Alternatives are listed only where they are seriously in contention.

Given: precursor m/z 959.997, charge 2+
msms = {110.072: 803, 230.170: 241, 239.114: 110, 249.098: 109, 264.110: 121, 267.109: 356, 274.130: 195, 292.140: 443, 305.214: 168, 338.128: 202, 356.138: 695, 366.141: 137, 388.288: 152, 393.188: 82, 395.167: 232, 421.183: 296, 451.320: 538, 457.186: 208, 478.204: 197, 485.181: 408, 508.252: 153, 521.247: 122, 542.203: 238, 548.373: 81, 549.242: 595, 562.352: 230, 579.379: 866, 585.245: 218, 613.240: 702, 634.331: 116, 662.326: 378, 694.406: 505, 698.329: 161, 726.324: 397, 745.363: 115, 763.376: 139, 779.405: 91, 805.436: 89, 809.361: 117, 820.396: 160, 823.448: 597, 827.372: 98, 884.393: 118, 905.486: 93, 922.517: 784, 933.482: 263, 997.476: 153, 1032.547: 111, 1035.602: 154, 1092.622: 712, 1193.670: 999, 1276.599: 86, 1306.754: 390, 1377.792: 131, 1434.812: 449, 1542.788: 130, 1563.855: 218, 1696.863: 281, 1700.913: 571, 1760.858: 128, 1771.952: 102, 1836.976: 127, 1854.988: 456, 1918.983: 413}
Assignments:
- 451.32: y(1)
- 579.38: y(2)
- 694.41: y(3)
- 823.45: y(4)
- 922.52: y(5)
- 1035.60: y(6)
- 1092.62: y(7)
- 1193.67: y(8)
- 1306.75: y(9)
- 1377.79: y(10)
- 1434.81: y(11)
- 1563.86: y(12)
- 1700.91: y(13)
- 1771.95: y(14)
- 356.14: b(3)
- 485.18: b(4)
- 542.20: b(5)
- 613.24: b(6)
- 726.32: b(7)
- 827.37: b(8)
- 884.39: b(9)
- 997.48: b(10)
- 562.35: y(2)-17
- 805.44: y(4)-18
- 905.49: y(5)-17
- 292.14: b(3)-64
- 338.13: b(3)-18
- 421.18: b(4)-64
- 478.20: b(5)-64
- 549.24: b(6)-64
- 662.33: b(7)-64
- 763.38: b(8)-64
- 809.36: b(8)-18
- 820.40: b(9)-64
- 933.48: b(10)-64
- 1032.55: b(11)-64
- 457.19: a(4)
- 585.25: a(6)
- 698.33: a(7)
- 1918.98: precursor
- 239.11: internal HE-28
- 249.10: internal HE-18
- 267.11: internal HE
- 395.17: internal AHEG
- 110.07: imm H
- 305.21: intact tag
Matches:
1. M(ox)AHEGAITGIVEDQK(tmtpro)	tentative
2. MAH(ox)EGAITGIVEDQK(tmtpro)	tentative
These differ only in where the modification sits.
Protein: Titin (TTN, A0A9F5I8Y1)

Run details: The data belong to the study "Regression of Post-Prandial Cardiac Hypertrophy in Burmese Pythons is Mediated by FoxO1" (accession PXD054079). Sample origin: Python bivittatus. The proteins underwent trypsin digestion. The spectra were recorded on Q Exactive HF-X. Charge deconvolution was applied to those fragments whose charge was readable.